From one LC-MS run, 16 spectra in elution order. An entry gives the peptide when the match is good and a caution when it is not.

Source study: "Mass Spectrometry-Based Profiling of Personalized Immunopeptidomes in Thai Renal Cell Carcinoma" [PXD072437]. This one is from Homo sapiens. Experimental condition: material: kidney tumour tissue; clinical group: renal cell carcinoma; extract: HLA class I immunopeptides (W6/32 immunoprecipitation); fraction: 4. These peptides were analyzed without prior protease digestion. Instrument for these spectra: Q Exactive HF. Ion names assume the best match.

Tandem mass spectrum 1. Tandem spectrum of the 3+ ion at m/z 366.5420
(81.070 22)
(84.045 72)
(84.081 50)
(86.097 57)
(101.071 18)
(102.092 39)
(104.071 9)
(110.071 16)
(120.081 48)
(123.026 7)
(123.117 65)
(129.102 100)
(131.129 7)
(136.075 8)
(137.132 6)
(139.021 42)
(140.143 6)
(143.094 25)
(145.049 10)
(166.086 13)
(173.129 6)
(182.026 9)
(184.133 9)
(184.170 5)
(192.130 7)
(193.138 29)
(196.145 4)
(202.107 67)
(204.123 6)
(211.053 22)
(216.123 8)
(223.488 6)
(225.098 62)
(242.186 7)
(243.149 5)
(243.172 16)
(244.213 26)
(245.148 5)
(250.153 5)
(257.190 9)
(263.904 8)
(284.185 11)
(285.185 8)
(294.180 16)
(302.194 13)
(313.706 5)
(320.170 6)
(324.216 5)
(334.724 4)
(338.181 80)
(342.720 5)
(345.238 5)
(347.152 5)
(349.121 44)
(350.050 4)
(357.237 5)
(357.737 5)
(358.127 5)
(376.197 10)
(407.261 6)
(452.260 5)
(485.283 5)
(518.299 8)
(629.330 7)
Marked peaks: 338.181 (b3), 84.045 (immonium Q-NH3), 225.098 (b2), 86.097 (immonium L/I), 84.081 (immonium K-NH3), 120.081 (immonium F), 101.071 (immonium Q), 294.180 (y2), 110.071 (immonium H), 166.086 (y1), 518.299 (y4-NH3), 320.170 (b3-H2O), 407.261 (y3)
Proposed peptide: SHLPQQLKF [98%]
Molecular formula: C51H80N14O13; Error: +1.1 ppm; Matched intensity: 37%; Order not shown by the fragments: S1-H2, P4-Q6

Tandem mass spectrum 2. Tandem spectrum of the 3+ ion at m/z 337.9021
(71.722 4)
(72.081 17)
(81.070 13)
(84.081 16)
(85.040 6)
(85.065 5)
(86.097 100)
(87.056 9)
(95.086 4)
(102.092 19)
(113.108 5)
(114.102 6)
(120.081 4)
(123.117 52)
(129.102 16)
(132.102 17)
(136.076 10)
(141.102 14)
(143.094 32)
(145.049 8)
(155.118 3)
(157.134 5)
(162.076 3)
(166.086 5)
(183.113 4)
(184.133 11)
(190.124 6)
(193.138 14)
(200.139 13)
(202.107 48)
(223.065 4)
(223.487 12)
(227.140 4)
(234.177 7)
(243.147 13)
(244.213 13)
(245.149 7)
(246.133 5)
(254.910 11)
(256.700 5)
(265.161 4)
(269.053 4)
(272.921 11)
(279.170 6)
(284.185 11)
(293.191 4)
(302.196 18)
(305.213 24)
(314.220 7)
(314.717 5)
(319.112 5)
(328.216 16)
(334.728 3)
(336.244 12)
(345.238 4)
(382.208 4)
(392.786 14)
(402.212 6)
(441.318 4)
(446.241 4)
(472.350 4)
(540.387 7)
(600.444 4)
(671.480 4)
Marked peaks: 86.097 (immonium L/I), 132.102 (y1), 72.081 (immonium V), 84.081 (immonium K-NH3), 392.786 (y7^2+), 200.139 (a2), 336.244 (y6^2+), 87.056 (a1), 600.444 (y5), 671.480 (y6), 441.318 (int(IAKK)), 472.350 (y4), 334.728 (b6^2+)
Proposed peptide: NIIAKKIVL [99%]
Molecular formula: C48H90N12O11; Error: -0.7 ppm; Matched intensity: 29%; Order not shown by the fragments: N1-I2, I7-V8

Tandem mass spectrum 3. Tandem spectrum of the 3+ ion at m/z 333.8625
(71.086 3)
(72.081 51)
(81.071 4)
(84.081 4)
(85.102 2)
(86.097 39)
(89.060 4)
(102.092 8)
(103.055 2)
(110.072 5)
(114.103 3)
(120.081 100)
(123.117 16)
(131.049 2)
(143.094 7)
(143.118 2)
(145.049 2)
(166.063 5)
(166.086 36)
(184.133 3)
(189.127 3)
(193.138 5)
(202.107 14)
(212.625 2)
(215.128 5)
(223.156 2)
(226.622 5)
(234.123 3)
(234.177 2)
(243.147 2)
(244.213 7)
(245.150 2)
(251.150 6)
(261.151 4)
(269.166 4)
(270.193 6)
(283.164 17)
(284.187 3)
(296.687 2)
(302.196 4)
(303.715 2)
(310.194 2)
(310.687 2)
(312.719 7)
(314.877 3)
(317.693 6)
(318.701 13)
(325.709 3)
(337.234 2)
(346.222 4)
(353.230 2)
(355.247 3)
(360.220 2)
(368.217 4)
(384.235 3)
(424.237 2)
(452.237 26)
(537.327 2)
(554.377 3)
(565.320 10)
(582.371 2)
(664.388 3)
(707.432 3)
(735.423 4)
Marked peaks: 120.081 (immonium F), 72.081 (immonium V), 86.097 (immonium L/I), 166.086 (y1), 452.237 (b4), 283.164 (b5^2+), 565.320 (b5), 251.150 (int(HL)), 110.072 (immonium H), 226.622 (b4^2+), 368.217 (b7^2+), 735.423 (b7), 664.388 (b6), 707.432 (a7), 537.327 (a5), 223.156 (int(HL-CO))
Proposed peptide: SRAHLVAVF [95%]
Molecular formula: C46H74N14O11; Error: -0.5 ppm; Matched intensity: 62%; Order not shown by the fragments: S1-H4

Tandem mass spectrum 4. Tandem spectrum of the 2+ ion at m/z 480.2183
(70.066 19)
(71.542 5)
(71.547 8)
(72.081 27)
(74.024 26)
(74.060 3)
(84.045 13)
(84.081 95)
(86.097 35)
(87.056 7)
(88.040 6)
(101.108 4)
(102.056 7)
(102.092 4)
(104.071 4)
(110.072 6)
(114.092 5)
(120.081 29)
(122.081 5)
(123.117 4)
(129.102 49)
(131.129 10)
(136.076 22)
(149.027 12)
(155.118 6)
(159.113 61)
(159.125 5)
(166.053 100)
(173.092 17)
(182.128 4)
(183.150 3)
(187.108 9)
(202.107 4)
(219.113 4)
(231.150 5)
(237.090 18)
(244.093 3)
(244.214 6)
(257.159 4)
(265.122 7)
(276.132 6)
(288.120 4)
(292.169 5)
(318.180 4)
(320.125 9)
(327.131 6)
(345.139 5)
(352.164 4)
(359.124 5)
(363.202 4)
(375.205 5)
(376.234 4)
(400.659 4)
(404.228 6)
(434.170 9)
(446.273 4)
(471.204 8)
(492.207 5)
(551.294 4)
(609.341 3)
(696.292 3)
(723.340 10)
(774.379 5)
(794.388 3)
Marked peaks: 166.053 (y1), 84.081 (immonium K-NH3), 120.081 (immonium F), 237.090 (y2), 173.092 (y2-CH4SO), 723.340 (b7), 320.125 (int(FGD)), 471.204 (parent-H2O^2+), 102.056 (y1-CH4SO), 88.040 (immonium D), 276.132 (int(AGF)), 404.228 (b4), 492.207 (y5-CH4SO), 345.139 (y4-CH4SO), 257.159 (b3), 376.234 (a4), 288.120 (y3-CH4SO), 101.108 (a1), 551.294 (b5), 352.164 (int(GFF)), 182.128 (b2-H2O), 244.093 (int(GDA)), 794.388 (b8), 696.292 (y7-CH4SO)
Proposed peptide: KAGFFGDAM(+15.99) [99%]
Molecular formula: C43H62N10O13S; Error: +0.2 ppm; Matched intensity: 46%; Order not shown by the fragments: K1-G3, G6-D7

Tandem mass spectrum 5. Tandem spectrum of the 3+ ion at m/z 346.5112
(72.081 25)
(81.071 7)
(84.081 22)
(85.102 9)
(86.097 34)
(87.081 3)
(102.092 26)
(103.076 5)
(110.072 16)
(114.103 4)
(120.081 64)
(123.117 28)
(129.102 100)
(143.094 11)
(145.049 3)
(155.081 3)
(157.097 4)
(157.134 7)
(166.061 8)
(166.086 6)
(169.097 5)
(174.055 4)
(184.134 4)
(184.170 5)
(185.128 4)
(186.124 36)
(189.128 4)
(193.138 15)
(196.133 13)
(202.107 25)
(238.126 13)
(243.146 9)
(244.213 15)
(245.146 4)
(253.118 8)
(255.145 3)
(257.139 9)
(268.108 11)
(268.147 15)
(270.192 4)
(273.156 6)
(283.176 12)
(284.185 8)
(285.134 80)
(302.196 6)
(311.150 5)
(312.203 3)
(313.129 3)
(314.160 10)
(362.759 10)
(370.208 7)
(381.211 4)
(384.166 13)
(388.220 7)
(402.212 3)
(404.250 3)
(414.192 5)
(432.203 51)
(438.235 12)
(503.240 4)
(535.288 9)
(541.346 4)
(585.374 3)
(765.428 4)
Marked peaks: 285.134 (b2), 120.081 (immonium F), 432.203 (b3), 84.081 (immonium K-NH3), 110.072 (immonium H), 268.147 (y5^2+), 438.235 (y4), 283.176 (int(PGK)), 257.139 (a2), 535.288 (y5), 253.118 (y2), 370.208 (int(PGKS)), 166.086 (y1), 273.156 (int(GKS)), 414.192 (b3-H2O), 503.240 (b4), 381.211 (y3), 255.145 (int(GKS-H2O))
Proposed peptide: FHFAPGKSF [99%]
Molecular formula: C52H68N12O11; Error: -1.2 ppm; Matched intensity: 39%; Order not shown by the fragments: F1-H2

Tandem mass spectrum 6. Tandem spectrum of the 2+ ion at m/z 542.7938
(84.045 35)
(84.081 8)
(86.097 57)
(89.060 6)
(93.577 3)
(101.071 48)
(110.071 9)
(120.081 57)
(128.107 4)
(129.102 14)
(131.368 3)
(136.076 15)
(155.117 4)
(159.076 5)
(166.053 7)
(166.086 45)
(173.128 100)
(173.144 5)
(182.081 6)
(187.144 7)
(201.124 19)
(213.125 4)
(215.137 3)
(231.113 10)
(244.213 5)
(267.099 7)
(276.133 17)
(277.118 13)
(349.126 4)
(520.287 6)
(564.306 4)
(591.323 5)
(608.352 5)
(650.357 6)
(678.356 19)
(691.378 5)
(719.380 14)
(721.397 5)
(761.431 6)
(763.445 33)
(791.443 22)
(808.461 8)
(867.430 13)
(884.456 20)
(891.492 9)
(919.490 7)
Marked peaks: 173.128 (a2), 86.097 (immonium L/I), 120.081 (immonium F), 101.071 (immonium Q), 166.086 (y1), 84.045 (immonium Q-NH3), 763.445 (a7), 791.443 (b7), 884.456 (y7), 201.124 (b2), 678.356 (b6), 276.133 (y2-H2O), 136.076 (immonium Y), 277.118 (y2-NH3), 867.430 (y7-NH3), 919.490 (b8), 650.357 (a6), 520.287 (b4), 591.323 (b5), 721.397 (y6), 159.076 (int(AS))
Proposed peptide: TVYRASLQF [99%]
Molecular formula: C50H77N13O14; Error: +1.6 ppm; Matched intensity: 77%; Order not shown by the fragments: T1-V2

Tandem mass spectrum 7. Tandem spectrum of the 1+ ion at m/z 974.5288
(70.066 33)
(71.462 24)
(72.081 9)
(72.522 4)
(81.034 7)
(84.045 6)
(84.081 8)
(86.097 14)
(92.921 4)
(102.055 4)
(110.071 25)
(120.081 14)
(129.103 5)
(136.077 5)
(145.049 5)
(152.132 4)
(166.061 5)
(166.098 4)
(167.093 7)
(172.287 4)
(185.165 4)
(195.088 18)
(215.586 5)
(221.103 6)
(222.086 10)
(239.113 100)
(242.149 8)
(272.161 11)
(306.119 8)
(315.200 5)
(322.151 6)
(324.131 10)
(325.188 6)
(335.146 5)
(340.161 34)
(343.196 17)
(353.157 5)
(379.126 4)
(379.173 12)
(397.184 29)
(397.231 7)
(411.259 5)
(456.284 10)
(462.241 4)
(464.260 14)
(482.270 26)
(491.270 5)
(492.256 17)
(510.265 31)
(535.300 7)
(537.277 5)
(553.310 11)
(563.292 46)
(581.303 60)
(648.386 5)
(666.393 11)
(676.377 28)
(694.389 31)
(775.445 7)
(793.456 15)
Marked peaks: 239.113 (b2), 581.303 (b6), 563.292 (b6-H2O), 340.161 (b3), 694.389 (b7), 510.265 (b5), 397.184 (b4), 676.377 (b7-H2O), 482.270 (a5), 110.071 (immonium H), 492.256 (b5-H2O), 343.196 (int(TGLA)), 793.456 (b8), 86.097 (immonium L/I), 379.173 (b4-H2O), 272.161 (int(TGL)), 666.393 (a7), 553.310 (a6), 72.081 (immonium V), 242.149 (int(GLA)), 775.445 (b8-H2O), 136.077 (immonium Y)
Proposed peptide: THTGLALVY [99%]
Molecular formula: C45H71N11O13; Error: -1.8 ppm; Matched intensity: 65%; Order not shown by the fragments: T1-H2

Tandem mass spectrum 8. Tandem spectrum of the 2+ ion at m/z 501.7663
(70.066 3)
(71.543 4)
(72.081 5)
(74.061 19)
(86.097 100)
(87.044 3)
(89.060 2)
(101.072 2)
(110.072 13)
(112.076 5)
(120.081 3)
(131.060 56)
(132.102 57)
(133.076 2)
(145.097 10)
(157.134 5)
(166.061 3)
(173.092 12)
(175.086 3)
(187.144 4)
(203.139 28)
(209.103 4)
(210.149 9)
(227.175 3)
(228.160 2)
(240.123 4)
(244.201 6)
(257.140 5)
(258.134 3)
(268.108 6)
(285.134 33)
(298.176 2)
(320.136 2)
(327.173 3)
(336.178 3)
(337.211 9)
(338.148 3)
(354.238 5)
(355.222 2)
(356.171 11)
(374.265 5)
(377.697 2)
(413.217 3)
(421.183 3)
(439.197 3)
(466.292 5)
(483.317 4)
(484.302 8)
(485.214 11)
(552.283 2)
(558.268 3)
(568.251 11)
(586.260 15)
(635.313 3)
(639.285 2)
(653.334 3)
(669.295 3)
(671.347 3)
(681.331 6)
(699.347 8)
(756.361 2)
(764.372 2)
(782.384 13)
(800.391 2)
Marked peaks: 86.097 (immonium L/I), 132.102 (y1), 285.134 (b2), 203.139 (y2), 74.061 (immonium T), 586.260 (b5), 782.384 (b7-H2O), 110.072 (immonium H), 173.092 (int(TA)), 356.171 (b3), 568.251 (b5-H2O), 485.214 (b4), 145.097 (int(TA-CO)), 699.347 (b6), 681.331 (b6-H2O), 257.140 (a2), 209.103 (int(HA)), 120.081 (immonium F), 338.148 (int(HAE)), 558.268 (a5), 671.347 (a6), 320.136 (int(HAE-H2O)), 800.391 (b7)
Proposed peptide: FHAETLTAL [99%]
Molecular formula: C46H71N11O14; Error: -0.1 ppm; Matched intensity: 64%; Order not shown by the fragments: F1-H2

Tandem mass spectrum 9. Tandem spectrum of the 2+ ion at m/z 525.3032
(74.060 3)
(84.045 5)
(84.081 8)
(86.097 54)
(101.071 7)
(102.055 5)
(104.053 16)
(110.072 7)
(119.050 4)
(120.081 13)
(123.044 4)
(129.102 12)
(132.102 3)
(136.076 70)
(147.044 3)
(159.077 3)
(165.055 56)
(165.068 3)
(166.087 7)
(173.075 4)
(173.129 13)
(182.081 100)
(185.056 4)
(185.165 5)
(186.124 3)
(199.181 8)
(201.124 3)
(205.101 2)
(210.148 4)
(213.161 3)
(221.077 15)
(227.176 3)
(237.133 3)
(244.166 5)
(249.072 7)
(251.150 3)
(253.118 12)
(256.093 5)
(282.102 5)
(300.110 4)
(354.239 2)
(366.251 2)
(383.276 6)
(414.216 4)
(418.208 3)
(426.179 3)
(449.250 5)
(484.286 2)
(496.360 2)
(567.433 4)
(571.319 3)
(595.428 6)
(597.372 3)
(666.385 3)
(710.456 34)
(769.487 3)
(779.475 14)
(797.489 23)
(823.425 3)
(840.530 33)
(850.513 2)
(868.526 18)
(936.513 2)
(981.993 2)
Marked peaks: 182.081 (y1), 136.076 (immonium Y), 86.097 (immonium L/I), 710.456 (b6), 840.530 (a8), 797.489 (b7), 868.526 (b8), 779.475 (b7-H2O), 253.118 (y2), 199.181 (a2), 595.428 (b5), 383.276 (b3), 185.165 (int(LV-CO)), 567.433 (a5), 227.176 (b2), 159.077 (int(SA)), 823.425 (y7), 213.161 (int(LV)), 366.251 (b3-NH3), 484.286 (int(RLVD)), 936.513 (y8), 496.360 (b4), 850.513 (b8-H2O)
Proposed peptide: ILRLVDSAY [99%]
Molecular formula: C48H80N12O14; Error: +0.1 ppm; Matched intensity: 61%; Order not shown by the fragments: none

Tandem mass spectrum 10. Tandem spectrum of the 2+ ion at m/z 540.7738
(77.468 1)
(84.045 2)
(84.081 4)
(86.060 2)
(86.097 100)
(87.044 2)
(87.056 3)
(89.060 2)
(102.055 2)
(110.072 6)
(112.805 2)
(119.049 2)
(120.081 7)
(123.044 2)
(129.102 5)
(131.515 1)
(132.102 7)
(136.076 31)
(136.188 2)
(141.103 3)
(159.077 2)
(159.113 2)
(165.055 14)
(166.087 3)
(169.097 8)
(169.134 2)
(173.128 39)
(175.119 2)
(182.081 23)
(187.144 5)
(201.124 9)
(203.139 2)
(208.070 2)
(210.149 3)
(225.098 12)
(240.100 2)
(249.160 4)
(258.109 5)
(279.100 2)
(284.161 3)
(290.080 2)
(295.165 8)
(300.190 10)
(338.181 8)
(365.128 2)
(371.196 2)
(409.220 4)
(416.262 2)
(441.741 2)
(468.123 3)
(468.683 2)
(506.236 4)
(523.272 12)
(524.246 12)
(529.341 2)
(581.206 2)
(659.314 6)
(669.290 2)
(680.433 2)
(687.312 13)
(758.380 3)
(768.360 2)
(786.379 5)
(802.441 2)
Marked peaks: 86.097 (immonium L/I), 136.076 (immonium Y), 182.081 (y1), 687.312 (b6), 225.098 (b2), 524.246 (b5), 295.165 (y2), 338.181 (b3), 110.072 (immonium H), 659.314 (a6), 786.379 (b7), 409.220 (b4), 506.236 (b5-H2O), 758.380 (a7), 768.360 (b7-H2O), 279.100 (int(DY))
Proposed peptide: SHLADYVLY [99%]
Molecular formula: C51H73N11O15; Error: +4.0 ppm; Matched intensity: 54%; Order not shown by the fragments: S1-H2

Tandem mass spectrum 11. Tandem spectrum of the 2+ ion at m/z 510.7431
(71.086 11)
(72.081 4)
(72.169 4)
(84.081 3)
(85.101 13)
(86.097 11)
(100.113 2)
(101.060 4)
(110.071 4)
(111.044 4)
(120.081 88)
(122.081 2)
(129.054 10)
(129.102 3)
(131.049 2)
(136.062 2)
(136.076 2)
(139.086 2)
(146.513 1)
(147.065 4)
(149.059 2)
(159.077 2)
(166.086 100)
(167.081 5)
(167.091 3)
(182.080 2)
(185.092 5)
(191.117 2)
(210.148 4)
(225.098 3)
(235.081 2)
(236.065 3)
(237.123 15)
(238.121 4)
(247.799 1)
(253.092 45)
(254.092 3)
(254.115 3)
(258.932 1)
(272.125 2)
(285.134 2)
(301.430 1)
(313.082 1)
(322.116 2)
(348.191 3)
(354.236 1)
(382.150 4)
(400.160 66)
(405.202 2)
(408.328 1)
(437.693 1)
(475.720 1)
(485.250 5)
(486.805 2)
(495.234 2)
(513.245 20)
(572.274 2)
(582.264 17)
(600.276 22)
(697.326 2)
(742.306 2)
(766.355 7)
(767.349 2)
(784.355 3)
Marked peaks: 166.086 (y1), 120.081 (immonium F), 400.160 (b3), 253.092 (b2), 600.276 (b5), 513.245 (b4), 582.264 (b5-H2O), 237.123 (y2), 86.097 (immonium L/I), 766.355 (b7-H2O), 167.081 (int(SP-H2O)), 185.092 (int(SP)), 485.250 (a4), 382.150 (b3-H2O), 110.071 (immonium H), 254.115 (int(SPS-H2O)), 348.191 (int(FIS)), 225.098 (a2), 167.091 (y1 isotope), 784.355 (b7), 495.234 (b4-H2O), 159.077 (int(SA)), 697.326 (b6), 285.134 (int(HF)), 235.081 (b2-H2O), 272.125 (int(SPS))
Proposed peptide: DHFISPSAF [99%]
Molecular formula: C48H65N11O14; Error: +0.4 ppm; Matched intensity: 80%; Order not shown by the fragments: D1-H2

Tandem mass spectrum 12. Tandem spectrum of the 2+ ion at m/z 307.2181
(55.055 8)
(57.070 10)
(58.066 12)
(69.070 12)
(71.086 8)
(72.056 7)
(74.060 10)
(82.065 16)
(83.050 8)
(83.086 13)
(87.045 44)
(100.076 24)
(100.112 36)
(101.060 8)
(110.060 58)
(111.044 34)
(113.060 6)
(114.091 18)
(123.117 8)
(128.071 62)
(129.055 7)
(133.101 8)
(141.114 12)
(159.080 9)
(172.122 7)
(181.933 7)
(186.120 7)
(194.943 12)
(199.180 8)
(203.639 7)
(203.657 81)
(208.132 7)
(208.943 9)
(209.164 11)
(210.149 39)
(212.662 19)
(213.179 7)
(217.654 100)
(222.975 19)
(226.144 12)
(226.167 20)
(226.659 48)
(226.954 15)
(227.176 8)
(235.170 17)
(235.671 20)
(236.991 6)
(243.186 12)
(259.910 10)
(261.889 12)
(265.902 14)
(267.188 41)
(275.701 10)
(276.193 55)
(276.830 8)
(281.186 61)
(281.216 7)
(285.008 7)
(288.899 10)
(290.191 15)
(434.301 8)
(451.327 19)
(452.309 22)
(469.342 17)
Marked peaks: no ion series assigned
Proposed peptide: unassigned

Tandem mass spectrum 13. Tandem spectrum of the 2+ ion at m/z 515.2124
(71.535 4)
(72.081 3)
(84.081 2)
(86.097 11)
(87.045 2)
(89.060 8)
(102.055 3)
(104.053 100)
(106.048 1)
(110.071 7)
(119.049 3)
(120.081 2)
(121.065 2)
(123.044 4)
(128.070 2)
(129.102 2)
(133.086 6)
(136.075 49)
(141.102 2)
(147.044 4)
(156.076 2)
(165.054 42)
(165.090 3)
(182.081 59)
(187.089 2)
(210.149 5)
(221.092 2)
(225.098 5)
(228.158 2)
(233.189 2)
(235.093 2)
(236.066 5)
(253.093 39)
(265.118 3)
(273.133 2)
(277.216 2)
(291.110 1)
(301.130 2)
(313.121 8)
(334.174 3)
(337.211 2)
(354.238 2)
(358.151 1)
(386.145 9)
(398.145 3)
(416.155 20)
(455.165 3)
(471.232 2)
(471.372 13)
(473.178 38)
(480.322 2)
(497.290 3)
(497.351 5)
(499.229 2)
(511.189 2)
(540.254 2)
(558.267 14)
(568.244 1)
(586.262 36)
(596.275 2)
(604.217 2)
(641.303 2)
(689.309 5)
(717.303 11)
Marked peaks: 104.053 (immonium M), 182.081 (y1), 136.075 (immonium Y), 253.093 (b2), 473.178 (b4), 586.262 (b5), 416.155 (b3), 558.267 (a5), 86.097 (immonium L/I), 717.303 (b6), 313.121 (y2), 110.071 (immonium H), 689.309 (a6), 225.098 (a2), 398.145 (b3-H2O), 455.165 (b4-H2O), 334.174 (int(YGI)), 301.130 (int(HY)), 273.133 (int(HY-CO)), 221.092 (int(YG)), 471.232 (int(HYGI)), 358.151 (int(HYG))
Proposed peptide: DHYGIMMY [99%]
Molecular formula: C46H64N10O13S2; Error: +0.7 ppm; Matched intensity: 72%; Order not shown by the fragments: D1-H2

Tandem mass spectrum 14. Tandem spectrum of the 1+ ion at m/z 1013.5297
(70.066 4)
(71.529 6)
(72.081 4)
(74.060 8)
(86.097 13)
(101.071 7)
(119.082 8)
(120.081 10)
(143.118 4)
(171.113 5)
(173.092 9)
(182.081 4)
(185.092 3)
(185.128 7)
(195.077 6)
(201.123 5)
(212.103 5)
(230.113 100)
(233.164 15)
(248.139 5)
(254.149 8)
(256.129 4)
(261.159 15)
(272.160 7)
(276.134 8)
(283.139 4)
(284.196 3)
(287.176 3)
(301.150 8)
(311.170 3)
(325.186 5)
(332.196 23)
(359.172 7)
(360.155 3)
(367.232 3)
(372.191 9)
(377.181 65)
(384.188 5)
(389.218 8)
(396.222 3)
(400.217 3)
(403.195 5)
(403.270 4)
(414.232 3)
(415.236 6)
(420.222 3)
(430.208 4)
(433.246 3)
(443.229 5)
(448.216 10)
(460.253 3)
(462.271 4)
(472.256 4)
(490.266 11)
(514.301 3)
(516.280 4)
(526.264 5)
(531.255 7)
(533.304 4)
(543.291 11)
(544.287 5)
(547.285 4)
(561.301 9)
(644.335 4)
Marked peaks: 230.113 (b2), 377.181 (b3), 332.196 (int(FIA)), 233.164 (int(FI-CO)), 261.159 (int(FI)), 86.097 (immonium L/I), 543.291 (b5-H2O), 490.266 (b4), 120.081 (immonium F), 561.301 (b5), 173.092 (int(TA)), 254.149 (int(AVT-H2O)), 389.218 (int(QFI)), 276.134 (int(QF)), 74.060 (a1), 185.128 (int(IA)), 101.071 (immonium Q), 272.160 (int(AVT)), 201.123 (int(VT)), 171.113 (int(AV)), 248.139 (int(QF-CO)), 462.271 (a4), 182.081 (y1), 472.256 (b4-H2O), 533.304 (a5), 72.081 (immonium V), 143.118 (int(AV-CO)), 284.196 (int(IAV)), 460.253 (int(QFIA))
Proposed peptide: TQFIAVTAY [98%]
Molecular formula: C48H72N10O14; Error: -0.5 ppm; Matched intensity: 70%; Order not shown by the fragments: T1-Q2, V6-A8

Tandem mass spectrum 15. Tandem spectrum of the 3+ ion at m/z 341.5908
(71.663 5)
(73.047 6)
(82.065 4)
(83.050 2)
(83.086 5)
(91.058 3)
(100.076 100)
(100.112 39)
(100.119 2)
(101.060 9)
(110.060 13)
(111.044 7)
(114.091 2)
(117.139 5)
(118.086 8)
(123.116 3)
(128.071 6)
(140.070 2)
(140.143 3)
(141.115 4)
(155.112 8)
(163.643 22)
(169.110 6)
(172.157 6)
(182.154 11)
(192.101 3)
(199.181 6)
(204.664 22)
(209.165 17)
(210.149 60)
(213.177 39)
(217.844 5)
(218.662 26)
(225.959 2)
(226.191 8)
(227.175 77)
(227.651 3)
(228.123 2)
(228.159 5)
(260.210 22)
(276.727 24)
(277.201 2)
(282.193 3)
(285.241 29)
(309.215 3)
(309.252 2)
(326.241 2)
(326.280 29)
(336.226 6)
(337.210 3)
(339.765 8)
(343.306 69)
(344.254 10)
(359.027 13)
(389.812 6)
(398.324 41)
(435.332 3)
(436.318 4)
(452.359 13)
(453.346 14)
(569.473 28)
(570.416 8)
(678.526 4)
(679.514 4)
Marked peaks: 100.076 (y1-H2O), 227.175 (b2), 209.165 (b2-H2O), 453.346 (b4), 344.254 (y3), 570.416 (y5), 118.086 (y1), 199.181 (a2), 679.514 (b6), 435.332 (b4-H2O)
Proposed peptide: LLLLLLLLV [20%]; or LLILILLIV [15%]; or IILLILILV [15%]; or LLIIILIIV [15%]
I/L variants: identical fragment masses.

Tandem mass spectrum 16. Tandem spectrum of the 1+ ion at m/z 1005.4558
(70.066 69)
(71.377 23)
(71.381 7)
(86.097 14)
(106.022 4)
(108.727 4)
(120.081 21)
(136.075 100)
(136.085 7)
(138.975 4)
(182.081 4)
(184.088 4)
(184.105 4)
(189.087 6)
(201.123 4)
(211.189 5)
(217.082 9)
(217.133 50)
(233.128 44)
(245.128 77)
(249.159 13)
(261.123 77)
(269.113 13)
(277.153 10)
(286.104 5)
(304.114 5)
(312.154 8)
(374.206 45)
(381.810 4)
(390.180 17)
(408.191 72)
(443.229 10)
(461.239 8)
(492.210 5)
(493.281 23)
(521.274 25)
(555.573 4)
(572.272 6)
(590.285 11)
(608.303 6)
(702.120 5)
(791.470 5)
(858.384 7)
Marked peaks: 136.075 (immonium Y), 245.128 (b2), 261.123 (int(PY)), 408.191 (b3), 70.066 (immonium P), 217.133 (a2), 374.206 (int(PYL)), 233.128 (int(PY-CO)), 521.274 (b4), 493.281 (a4), 120.081 (immonium F), 86.097 (immonium L/I), 249.159 (int(YL-CO)), 269.113 (y2), 277.153 (int(YL)), 217.082 (int(SE)), 461.239 (int(PYLS)), 858.384 (y7), 189.087 (int(SE-CO)), 608.303 (b5), 304.114 (int(SES)), 286.104 (int(SES-H2O)), 182.081 (y1), 201.123 (int(LS))
Proposed peptide: FPYLSESY [99%]
Molecular formula: C49H64N8O15; Error: -0.6 ppm; Matched intensity: 84%; Order not shown by the fragments: none